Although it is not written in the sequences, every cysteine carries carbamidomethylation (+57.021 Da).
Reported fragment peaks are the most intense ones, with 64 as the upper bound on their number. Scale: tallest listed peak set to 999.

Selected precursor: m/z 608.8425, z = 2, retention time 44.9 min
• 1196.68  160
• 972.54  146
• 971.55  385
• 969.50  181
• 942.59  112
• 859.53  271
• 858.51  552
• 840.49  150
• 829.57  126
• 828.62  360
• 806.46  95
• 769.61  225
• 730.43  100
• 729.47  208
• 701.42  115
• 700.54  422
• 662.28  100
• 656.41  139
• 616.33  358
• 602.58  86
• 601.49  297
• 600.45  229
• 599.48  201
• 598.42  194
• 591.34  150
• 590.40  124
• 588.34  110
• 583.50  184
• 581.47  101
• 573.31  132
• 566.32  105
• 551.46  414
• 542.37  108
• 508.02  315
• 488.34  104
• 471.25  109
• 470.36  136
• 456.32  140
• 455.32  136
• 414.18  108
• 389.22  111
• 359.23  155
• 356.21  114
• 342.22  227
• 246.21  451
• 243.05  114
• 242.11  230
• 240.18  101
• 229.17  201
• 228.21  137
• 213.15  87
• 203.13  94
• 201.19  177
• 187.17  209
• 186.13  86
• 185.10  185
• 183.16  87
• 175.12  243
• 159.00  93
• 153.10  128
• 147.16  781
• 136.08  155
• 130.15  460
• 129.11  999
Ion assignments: 147.16 -> y1+ +K, 246.21 -> y2+ +V, 359.23 -> y3+ +I, 488.34 -> y4+ +E, 601.49 -> y5+ +L, 700.54 -> y6+ +V, 828.62 -> y7+ +K, 508.02 -> y9++ +GE, 551.46 -> y10++ +S, 203.13 -> b2+ +DS, 389.22 -> b4+ +GE, 616.33 -> b6+ +KV, 729.47 -> b7+ +L, 858.51 -> b8+ +E, 971.55 -> b9+ +I, 129.11 -> y1-H2O+, 228.21 -> y2-H2O+, 229.17 -> y2-NH3+, 185.10 -> b2-H2O+, 242.11 -> b3-H2O+, 598.42 -> b6-H2O+, 840.49 -> b8-H2O+, 175.12 -> a2+, 588.34 -> a6+, 470.36 -> y4-H2O+ or y8-H2O++, 602.58 -> y5+ 13C, 701.42 -> y6+ 13C, 730.43 -> b7+ 13C, 829.57 -> y7+ 13C, 859.53 -> b8+ 13C, 972.54 -> b9+ 13C
Assignment: DSGEKVLEIVK
P(correct): 99%
PTMs: none | Calculated mass: 1215.6711 Da | Error: -0.5 ppm | Bonds covered: 9 of 10 | Source protein: U4/U6.U5 tri-snRNP-associated protein 1 (Sart1, Q9Z315) | Location: 526-536 | Order taken from the database: G3-E4

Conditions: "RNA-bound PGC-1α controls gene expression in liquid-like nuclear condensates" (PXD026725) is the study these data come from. The sample material stems from Mus musculus. C2C12 myotube nuclear extracts incubated with His-tagged PGC-1α CTD (or no bait), RNase A or RNasin pretreatment; His pull-down, TCA precipitation, trypsin digest, C18 cleanup; nanoLC-MS/MS DDA on Orbitrap Fusion Lumos; Progenesis export. Digestion enzyme: trypsin. Fragment m/z values are accurate only to about 0.5.